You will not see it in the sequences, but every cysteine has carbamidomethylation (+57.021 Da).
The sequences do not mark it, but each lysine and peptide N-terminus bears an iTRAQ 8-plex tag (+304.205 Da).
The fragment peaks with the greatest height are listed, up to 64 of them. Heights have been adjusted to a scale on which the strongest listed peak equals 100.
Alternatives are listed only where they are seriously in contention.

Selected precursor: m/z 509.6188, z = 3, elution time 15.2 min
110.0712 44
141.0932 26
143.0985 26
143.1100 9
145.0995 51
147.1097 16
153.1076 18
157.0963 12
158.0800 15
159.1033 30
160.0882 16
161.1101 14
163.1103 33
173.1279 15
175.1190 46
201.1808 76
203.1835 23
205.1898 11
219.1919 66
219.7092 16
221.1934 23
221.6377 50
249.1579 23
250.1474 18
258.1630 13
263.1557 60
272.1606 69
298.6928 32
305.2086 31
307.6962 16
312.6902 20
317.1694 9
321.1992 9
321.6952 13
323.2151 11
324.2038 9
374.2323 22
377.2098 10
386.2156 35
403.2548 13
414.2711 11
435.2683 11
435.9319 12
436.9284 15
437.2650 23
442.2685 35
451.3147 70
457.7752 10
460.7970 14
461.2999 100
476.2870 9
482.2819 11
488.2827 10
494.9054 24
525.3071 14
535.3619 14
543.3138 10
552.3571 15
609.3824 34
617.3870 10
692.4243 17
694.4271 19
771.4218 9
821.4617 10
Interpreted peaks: y1 at 451.3147, y2 at 552.3571, y3 at 609.3824, b1 at 442.2685, b1++ at 221.6377, b2 at 543.3138, b2++ at 272.1606, b3++ at 321.6952, b4 at 771.4218, b4++ at 386.2156, y5-CH4SO at 821.4617, b2-H2O at 525.3071, b2-H2O++ at 263.1557, b3-H2O++ at 312.6902, b4-H2O++ at 377.2098, a1 at 414.2711, parent-CH4SO+++ at 488.2827, H immonium at 110.0712, intact tag at 305.2086
Call: HTVEM[Oxidation]GTK
How sure: high, 99%
Lower-ranked matches: none in contention
Mods: oxidation on M5
Elemental formula: C51[13C]14H111N17[15N]2O20S
Calculated monoisotopic mass: 1525.8384 Da
Error: -2.5 ppm
Explained intensity: 35%
Cleavages seen: 7 of 7
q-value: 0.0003
Neutral mass: 1525.835 Da

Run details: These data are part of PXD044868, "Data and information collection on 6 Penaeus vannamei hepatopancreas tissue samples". Sampled organism(s): Penaeus vannamei. Conditions of this sample: material: hepatopancreas; treatment: white spot syndrome virus infection; time: 12 h post infection. Enzyme: trypsin. Spectra from Q Exactive HF.